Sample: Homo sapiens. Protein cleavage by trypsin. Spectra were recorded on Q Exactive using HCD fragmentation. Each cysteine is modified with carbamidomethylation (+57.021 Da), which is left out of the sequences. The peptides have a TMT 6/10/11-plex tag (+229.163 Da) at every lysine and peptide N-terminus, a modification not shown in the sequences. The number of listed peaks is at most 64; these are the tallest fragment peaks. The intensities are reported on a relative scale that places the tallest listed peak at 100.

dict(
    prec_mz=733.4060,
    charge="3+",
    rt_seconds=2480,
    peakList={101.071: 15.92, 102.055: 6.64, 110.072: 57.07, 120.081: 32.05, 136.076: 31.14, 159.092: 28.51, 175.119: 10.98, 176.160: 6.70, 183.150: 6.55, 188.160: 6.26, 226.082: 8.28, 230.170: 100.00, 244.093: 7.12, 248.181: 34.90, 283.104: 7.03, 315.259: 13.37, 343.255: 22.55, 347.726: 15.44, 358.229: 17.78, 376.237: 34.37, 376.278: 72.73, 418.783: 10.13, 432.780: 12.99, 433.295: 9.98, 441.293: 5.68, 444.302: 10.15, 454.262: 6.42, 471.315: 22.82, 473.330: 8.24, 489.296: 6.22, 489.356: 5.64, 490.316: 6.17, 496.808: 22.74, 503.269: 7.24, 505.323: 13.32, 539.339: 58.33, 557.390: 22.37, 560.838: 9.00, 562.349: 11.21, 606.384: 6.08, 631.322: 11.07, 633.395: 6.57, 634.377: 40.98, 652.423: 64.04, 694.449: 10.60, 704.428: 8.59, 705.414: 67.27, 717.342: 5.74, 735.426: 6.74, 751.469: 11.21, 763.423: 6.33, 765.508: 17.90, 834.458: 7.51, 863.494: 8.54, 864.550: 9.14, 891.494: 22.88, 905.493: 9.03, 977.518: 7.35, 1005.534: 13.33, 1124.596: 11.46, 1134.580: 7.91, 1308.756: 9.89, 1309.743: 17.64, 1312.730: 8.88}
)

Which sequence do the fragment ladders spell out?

From precursor m/z 733.4060 and charge 3+, the neutral mass comes to 2197.196 Da.

y ladder from the C-terminus, baseline water + proton = 19.018:
y1 376.278: +357.260 = K(+229.16)
y2 539.339: +163.061 = Y
y3 652.423: +113.084 = L/I
y4 765.508: +113.085 = L/I
Mass difference, last y ion to MH+: 1432.70 = a gap that this step does not resolve

Beginning at a proton (1.007), read the b ions from the N-terminus:
b1 358.229: +357.222 = Q with the terminal +229.16
b2 471.315: +113.086 = L/I
b3 634.377: +163.062 = Y
b4 705.414: +71.037 = A
b5 891.494: +186.080 = W
b6 1005.534: +114.040 = N
b7 1134.580: +129.046 = E

Between the cleavages of b 1134.580 and y 765.508, by the precursor mass: 299.12 = a gap that this step does not resolve

Reading, N- to C-terminus: QLYAWNE[299.12 Da]LLYK (unresolved stretches are given as masses). Leu and Ile weigh the same, so both are written L.

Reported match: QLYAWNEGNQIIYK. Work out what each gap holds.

Gap 299.12 -> GNQ (299.123)
The whole peptide comes to 2197.194 Da, against 2197.196 measured.

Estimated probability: 0.99
Fragment annotation:
imm(Q) 101.071
imm(E) 102.055
imm(Y) 136.076
imm(W) 159.092
cleaved tag 230.170
b1 358.229
y1 376.278
b2 471.315
y2 539.339
a3 606.384
b3 634.377
y3 652.423
b4 705.414
y4 765.508
a5 863.494
b5 891.494
b6 1005.534
b7 1134.580